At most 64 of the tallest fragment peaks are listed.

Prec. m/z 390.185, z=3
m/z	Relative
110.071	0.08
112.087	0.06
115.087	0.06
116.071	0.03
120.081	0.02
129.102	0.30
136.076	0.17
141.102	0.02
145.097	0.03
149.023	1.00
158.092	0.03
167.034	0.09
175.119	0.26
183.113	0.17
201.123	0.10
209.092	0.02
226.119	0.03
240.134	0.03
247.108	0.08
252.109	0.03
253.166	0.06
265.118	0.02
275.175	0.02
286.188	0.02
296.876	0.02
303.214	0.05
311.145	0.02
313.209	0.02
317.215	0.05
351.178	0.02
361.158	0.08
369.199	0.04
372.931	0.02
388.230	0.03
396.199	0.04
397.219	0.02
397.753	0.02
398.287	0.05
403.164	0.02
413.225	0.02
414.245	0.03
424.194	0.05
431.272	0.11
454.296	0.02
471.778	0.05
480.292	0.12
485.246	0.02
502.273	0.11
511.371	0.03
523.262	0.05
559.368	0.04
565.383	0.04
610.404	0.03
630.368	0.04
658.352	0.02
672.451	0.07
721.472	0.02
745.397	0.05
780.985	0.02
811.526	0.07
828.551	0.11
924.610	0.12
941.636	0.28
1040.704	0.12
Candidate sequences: {"EYMDKNNVR": "fairly high, 90%"}
Calculated monoisotopic mass: 1167.5343 Da; Share of listed intensity explained: 16%; Bond coverage: 5 of 8; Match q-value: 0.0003; Source protein: Single-stranded DNA-binding protein, mitochondrial (SSBP1, Q04837); Measured neutral mass: 1167.533 Da; Order not shown by the fragments: E1-M3, N7-V8
Annotation: {"175.119": "y_1", "388.230": "y_3", "502.273": "y_4", "630.368": "y_5", "745.397": "y_6", "158.092": "y_1-NH3", "485.246": "y_4-NH3", "265.118": "a_2", "112.087": "imm(R-NH3)", "136.076": "imm(Y)"}
Looks chimeric with: EVIRLKQKR, charge 3, m/z 390.59; its peaks: y_2 303.214, y_3 431.272, y_4 559.368, y_5 672.451, y_6 828.551, y_7 941.636, y_8 1040.704

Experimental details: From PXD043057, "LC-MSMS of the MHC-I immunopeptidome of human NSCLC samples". Derived from Homo sapiens. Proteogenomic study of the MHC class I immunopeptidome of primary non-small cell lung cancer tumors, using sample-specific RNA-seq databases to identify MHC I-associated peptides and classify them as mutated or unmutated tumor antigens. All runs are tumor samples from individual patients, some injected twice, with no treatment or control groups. The peptides were analyzed without enzymatic digestion. Spectrometer: orbitrap.